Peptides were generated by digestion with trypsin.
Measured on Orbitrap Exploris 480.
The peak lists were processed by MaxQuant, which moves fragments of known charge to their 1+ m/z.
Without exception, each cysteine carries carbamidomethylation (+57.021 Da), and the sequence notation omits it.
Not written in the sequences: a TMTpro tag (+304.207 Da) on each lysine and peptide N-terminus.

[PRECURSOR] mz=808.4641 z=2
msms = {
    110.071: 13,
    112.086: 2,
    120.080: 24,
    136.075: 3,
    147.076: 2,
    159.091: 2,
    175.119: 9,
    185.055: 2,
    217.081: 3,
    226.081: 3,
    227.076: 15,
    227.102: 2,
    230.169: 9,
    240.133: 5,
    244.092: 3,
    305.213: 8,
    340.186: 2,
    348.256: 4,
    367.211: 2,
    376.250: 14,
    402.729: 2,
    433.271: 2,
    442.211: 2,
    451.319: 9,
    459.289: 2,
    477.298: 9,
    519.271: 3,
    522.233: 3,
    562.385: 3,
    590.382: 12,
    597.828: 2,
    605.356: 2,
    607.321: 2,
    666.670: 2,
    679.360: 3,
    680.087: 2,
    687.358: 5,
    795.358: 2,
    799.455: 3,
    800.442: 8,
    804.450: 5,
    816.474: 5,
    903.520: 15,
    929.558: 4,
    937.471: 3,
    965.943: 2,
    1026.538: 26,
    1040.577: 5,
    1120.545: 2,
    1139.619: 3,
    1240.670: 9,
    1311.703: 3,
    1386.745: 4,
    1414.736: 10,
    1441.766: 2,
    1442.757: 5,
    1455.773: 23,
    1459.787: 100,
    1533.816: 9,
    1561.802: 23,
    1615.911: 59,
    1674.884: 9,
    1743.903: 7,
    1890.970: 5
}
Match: ATLPELPAAMAAR - almost certain, 99%
Modifications: only the fixed ones
Chemical formula: C65[13C]7H123N17[15N]2O20S
Calculated monoisotopic mass: 1614.9088 Da
Precursor mass error: +3.0 ppm
Cleavages seen: 7 of 12
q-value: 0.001
Neutral mass: 1614.914 Da
Order not fixed by the main ion series: P4-E5, P7-A8, A9-A12
Ion assignments:
  112.086 R-NH3 immonium
  175.119 y1
  240.133 int(PAA)
  305.213 intact tag
  340.186 int(LPE)
  348.256 a1
  376.250 b1
  442.211 int(PAAMA)
  459.289 b2-H2O
  477.298 b2
  519.271 y5
  562.385 a3
  590.382 b3
  687.358 y7
  799.455 precursor-H2O++
  800.442 y8
  816.474 b5
  929.558 b6
  1026.538 y10
  1139.619 y11
  1240.670 y12
  1615.911 precursor